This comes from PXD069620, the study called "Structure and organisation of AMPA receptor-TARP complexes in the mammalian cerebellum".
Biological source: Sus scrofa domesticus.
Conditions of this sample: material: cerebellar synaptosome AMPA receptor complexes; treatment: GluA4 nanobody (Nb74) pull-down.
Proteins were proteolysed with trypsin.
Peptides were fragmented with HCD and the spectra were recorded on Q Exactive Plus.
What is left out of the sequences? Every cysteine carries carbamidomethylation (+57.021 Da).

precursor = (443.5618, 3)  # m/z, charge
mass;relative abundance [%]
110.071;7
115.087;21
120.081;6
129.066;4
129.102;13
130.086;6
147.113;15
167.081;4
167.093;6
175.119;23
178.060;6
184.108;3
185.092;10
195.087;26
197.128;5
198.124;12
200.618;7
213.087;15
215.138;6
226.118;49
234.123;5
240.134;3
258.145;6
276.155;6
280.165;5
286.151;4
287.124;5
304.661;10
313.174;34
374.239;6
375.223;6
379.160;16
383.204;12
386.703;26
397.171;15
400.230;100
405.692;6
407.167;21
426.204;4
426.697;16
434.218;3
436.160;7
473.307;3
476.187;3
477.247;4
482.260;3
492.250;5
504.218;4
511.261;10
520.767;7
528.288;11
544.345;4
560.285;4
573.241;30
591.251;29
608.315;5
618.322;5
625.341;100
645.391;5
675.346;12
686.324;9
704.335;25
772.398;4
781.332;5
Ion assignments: H immonium (110.071), int PS-H2O (167.081), a2+ (167.093), y1+ (175.119), int PS (185.092), b2+ (195.087), int PQ-CO (198.124), y3++ (200.618), int PD (213.087), int PQ (226.118), y2-NH3+ (286.151), b6-H2O++ (287.124), y5-NH3++ (304.661), y5++ (313.174), y3-NH3+ (383.204), int PDPS (397.171), y3+ (400.230), b4+ (407.167), b5+ (504.218), y4-NH3+ (511.261), y4+ (528.288), b6-H2O+ (573.241), b6+ (591.251), y5-NH3+ (608.315), y5+ (625.341), b7-H2O+ (686.324), b7+ (704.335)
Likeliest peptide: GHPDPSLPQPQR
Assignment confidence: 0.99
PTMs: none
Elemental formula: C57H89N19O18
Monoisotopic mass: 1327.6633 Da
Error: +0.2 ppm
Matched intensity: 69%
Residues whose order the peaks leave open: G1-H2, P3-D4, P10-Q11